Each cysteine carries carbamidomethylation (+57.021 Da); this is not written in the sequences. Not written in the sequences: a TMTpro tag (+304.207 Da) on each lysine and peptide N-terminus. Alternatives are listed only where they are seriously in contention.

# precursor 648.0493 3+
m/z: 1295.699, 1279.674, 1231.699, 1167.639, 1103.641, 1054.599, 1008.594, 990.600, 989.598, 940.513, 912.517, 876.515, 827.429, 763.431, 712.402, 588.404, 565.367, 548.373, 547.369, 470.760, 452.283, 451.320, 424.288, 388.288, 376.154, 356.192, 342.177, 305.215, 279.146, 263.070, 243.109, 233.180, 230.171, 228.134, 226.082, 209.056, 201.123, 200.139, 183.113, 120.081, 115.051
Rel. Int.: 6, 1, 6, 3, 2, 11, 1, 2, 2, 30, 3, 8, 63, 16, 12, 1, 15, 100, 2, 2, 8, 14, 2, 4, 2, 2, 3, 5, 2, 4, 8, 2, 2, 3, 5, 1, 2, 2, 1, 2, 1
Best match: FLM[Oxidation]DLINQVPK
ID confidence: very high, 99%
PTMs: oxidation on M3
Elemental formula: C77[13C]14H150N16[15N]4O23S
Calculated monoisotopic mass: 1941.1255 Da
Intensity explained: 89%
Backbone bonds with an ion: 9 of 10
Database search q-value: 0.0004
Protein: Eukaryotic translation initiation factor 3 subunit F (EIF3F, A0A9F2WH45)
Residues: 279-289
Order not shown by the fragments: I6-N7
Interpreted peaks: y2 at 548.373, b4 at 827.429, b5 at 940.513, b4-CH4SO at 763.431, b2 at 565.367, y1 at 451.320, b3 at 712.402, NQ internal at 243.109, b1 at 452.283, b5-CH4SO at 876.515, b8 at 1295.699, b8-CH4SO at 1231.699, tag ion at 305.215, M[Oxidation]D internal at 263.070, b7 at 1167.639, a5 at 912.517, NQV internal at 342.177, IN internal at 228.134, LM[Oxidation]D internal at 376.154, a1 at 424.288, F immonium at 120.081, INQ internal at 356.192, IN-CO internal at 200.139, b6-CH4SO at 989.598, b7-CH4SO at 1103.641

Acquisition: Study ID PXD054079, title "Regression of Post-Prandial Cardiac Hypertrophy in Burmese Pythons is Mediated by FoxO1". Material from Python bivittatus was analysed. Sample details: material: heart ventricle tissue; mixed: pooled feeding timepoints (TMT multiplex). Peptides were generated by digestion with trypsin. Measured on Q Exactive HF-X. Note that fragments of known charge are reported as if singly charged.